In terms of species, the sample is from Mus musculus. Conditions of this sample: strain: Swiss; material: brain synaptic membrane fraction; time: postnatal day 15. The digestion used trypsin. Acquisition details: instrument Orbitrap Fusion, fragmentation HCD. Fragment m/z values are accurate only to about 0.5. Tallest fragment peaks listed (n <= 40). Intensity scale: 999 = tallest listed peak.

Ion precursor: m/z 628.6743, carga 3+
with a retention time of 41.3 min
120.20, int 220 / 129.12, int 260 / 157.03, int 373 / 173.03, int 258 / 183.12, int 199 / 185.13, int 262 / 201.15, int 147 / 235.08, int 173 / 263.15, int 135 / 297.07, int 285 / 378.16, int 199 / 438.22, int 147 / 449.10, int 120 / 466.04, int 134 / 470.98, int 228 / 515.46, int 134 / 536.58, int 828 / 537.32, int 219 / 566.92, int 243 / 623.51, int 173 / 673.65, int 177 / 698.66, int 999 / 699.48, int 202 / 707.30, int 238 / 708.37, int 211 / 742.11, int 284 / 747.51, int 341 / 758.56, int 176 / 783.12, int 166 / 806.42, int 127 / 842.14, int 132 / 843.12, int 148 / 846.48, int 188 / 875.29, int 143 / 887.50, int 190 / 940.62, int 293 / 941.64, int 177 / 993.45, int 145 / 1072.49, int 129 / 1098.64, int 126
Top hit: EANSSPSLGTPLKSPSLAK, 0.90
Modifications: none
Matched intensity: 38%
From protein: PDZ domain-containing protein 2 (Pdzd2, E9Q1M1)
Position in protein: 840-858
Observed mass: 1883.001 Da
Order not shown by the fragments: E1-S4, P6-L8, G9-T10, P11-S14, P15-K19
Fragment matches:
515.46  y5
940.62  y9
470.98  y9^2
1098.64  y11
698.66  y14^2
466.04  y14^3
742.11  y15^2
129.12  y1-H2O
183.12  b2-H2O
297.07  b3-H2O
173.03  a2
201.15  b2 or y2-NH3
941.64  y9+i